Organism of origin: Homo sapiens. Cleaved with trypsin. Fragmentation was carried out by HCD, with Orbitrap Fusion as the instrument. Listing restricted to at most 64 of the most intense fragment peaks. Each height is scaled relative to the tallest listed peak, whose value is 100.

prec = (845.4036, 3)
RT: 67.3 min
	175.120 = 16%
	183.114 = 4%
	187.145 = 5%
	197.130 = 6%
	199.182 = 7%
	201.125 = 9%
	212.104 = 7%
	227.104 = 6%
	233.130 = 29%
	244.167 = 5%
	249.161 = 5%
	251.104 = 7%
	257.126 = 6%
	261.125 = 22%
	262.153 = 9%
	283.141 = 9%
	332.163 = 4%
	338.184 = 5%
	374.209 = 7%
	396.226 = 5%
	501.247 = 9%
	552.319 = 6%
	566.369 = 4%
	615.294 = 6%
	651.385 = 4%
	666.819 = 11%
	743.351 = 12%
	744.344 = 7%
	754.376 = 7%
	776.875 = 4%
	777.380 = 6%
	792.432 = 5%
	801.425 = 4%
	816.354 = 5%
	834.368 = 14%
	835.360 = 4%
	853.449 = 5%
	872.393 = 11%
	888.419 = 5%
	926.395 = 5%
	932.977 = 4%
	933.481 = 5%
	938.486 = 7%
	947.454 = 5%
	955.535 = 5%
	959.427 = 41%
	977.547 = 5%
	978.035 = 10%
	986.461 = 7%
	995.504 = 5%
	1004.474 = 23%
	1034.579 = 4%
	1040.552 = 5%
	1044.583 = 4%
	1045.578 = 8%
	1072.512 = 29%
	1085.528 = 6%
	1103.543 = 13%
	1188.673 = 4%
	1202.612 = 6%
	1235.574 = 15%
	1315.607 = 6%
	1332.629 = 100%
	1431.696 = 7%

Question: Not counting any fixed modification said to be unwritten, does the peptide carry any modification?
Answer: No modification to report.

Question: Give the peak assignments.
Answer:
y1: 175.120
y2: 338.184
y3: 501.247
y4: 615.294
y5: 743.351
y6: 872.393
y7: 959.427
y8: 1072.512
y9: 1235.574
y10: 1332.629
y10++: 666.819
y11: 1431.696
b2: 251.104
b8: 834.368
b9: 947.454
b10: 1004.474
b11: 1103.543
b12: 1202.612
y10-NH3: 1315.607
b3-H2O: 332.163
b8-H2O: 816.354
b10-H2O: 986.461
b11-H2O: 1085.528
int LS-H2O: 183.114
int VP: 197.130
int LS: 201.125
int PN: 212.104
int PY-CO: 233.130
int PY: 261.125
int PNA: 283.141
int PYL: 374.209
int PNAL: 396.226
int PNALGV: 552.319

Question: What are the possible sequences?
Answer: YSVSDPNALGVVPYLSEQNYYR 0.90